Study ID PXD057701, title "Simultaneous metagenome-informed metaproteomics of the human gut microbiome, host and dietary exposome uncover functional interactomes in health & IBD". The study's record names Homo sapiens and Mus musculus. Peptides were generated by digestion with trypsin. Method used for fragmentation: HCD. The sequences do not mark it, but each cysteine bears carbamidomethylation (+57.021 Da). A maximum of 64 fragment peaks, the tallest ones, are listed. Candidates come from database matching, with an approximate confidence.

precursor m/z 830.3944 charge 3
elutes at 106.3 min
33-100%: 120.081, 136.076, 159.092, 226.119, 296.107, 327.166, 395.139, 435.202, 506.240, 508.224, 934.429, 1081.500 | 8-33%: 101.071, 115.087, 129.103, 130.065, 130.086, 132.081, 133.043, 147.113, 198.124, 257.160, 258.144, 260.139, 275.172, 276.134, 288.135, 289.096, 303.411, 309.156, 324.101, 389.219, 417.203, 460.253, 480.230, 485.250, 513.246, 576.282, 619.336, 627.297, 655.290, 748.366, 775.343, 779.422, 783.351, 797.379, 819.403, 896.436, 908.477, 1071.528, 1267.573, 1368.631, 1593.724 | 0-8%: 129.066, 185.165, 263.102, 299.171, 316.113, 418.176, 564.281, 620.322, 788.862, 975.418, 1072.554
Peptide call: CYALFQIPQTWFDAELACQK 0.99
Modified residues: only the fixed ones | Error: +2.3 ppm | Intensity explained: 86% | Cleavages seen: 16 of 19 | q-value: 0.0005 | Taxon: Mus musculus | Measured neutral mass: 2488.161 Da | Residues the ladder does not order: C1-Y2, P8-Q9, E15-L16
Ion assignments:
147.11	y1
275.17	y2
435.20	y3
506.24	y4
748.37	y6
819.40	y7
934.43	y8
1081.50	y9
1267.57	y10
1368.63	y11
1593.72	y13
797.38	y13^2+
324.10	b2
395.14	b3
508.22	b4
655.29	b5
783.35	b6
896.44	b7
129.10	y1-H2O
130.09	y1-NH3
257.16	y2-H2O
258.14	y2-NH3
418.18	y3-NH3
788.86	y13-NH3^2+
133.04	a1
296.11	a2
480.23	a4
627.30	a5
198.12	PQ-CO internal
226.12	PQ internal
260.14	TW-CO internal
263.10	FD internal
276.13	FQ internal
288.14	TW internal
289.10	CQ internal
309.16	PQT-H2O internal
316.11	DAE internal
327.17	PQT internal
389.22	LFQ internal
460.25	ALFQ internal
513.25	PQTW internal
775.34	PQTWFD internal
101.07	immonium Q
120.08	immonium F
136.08	immonium Y
159.09	immonium W